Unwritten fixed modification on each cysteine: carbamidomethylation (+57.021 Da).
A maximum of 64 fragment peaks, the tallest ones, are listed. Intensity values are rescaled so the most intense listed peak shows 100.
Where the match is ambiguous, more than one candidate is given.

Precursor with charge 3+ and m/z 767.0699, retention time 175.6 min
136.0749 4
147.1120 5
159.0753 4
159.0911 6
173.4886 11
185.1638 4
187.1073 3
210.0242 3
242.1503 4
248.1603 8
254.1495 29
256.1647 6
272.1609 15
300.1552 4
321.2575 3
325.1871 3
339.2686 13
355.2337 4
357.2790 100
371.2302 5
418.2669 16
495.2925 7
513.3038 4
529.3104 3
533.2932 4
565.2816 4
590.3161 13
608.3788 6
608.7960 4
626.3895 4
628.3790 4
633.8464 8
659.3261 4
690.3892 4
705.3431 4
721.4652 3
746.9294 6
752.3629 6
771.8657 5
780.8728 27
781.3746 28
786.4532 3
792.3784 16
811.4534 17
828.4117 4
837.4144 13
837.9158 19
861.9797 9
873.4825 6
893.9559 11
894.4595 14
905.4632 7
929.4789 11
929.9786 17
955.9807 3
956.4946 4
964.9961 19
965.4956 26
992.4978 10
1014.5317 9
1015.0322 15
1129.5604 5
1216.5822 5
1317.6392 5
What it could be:
1. GTIVAALLGWTSHSISDGN[Deamidated]GLTK (confidence 0.99)
Modified residues: deamidation on N19
Formula: C101H163N27O34
Monoisotopic mass: 2298.1856 Da
Error: +1.0 ppm
Protein: Prostaglandin reductase 1 (Ptgr1, Q91YR9)
Protein positions: 82-104
Observed mass: 2298.188 Da
Residues the ladder does not order: G1-T2, G20-L21
Interpreted peaks: 147.1120 -> y1; 248.1603 -> y2; 418.2669 -> y4; 533.2932 -> y5; 590.3161 -> y6; 705.3431 -> y7; 792.3784 -> y8; 905.4632 -> y9; 992.4978 -> y10; 1129.5604 -> y11; 565.2816 -> y11++; 1216.5822 -> y12; 608.7960 -> y12++; 1317.6392 -> y13; 659.3261 -> y13++; 752.3629 -> y14++; 780.8728 -> y15++; 837.4144 -> y16++; 893.9559 -> y17++; 929.4789 -> y18++; 964.9961 -> y19++; 1014.5317 -> y20++; 159.0753 -> b2; 272.1609 -> b3; 371.2302 -> b4; 513.3038 -> b6; 626.3895 -> b7; 771.8657 -> y15-H2O++; 828.4117 -> y16-H2O++; 955.9807 -> y19-H2O++; 956.4946 -> y19-NH3++; 254.1495 -> b3-H2O; 495.2925 -> b6-H2O; 608.3788 -> b7-H2O; 721.4652 -> b8-H2O; 242.1503 -> int. VAA; 256.1647 -> int. AAL; 355.2337 -> int. IVAA; 159.0911 -> imm. W; 781.3746 -> y15++ iso1; 837.9158 -> y16++ iso1; 894.4595 -> y17++ iso1; 929.9786 -> y18++ iso1; 965.4956 -> y19++ iso1; 1015.0322 -> y20++ iso1

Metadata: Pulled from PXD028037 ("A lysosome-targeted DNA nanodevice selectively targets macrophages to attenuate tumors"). organism=Mus musculus. The peptides result from digestion with trypsin. Instrument and fragmentation method: Orbitrap Fusion Lumos, HCD.